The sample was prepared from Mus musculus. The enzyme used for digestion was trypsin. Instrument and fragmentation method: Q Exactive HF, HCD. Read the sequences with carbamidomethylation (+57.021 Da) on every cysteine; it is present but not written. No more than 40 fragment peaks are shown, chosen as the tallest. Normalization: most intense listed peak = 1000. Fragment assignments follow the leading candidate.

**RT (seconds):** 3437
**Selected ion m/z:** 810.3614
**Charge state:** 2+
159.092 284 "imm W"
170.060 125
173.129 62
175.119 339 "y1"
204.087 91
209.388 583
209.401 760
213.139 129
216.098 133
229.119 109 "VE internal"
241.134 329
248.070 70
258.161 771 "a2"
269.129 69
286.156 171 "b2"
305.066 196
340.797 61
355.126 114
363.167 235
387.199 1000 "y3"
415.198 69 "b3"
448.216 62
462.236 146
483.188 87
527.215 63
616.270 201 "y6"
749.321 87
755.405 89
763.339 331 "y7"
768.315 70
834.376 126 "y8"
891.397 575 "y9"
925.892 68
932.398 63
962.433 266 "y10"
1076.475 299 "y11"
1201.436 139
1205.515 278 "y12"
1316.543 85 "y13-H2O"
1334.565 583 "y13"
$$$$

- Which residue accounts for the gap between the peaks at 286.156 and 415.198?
  The distance between the peaks is 129.042, which fits the residue mass of glutamate (E), 129.043.

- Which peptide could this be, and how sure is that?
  {"WVEENAGAFGGDPDR": 0.99}

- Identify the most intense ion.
  m/z 387.199, ion y3, the last 3 residues (PDR), charge 1+.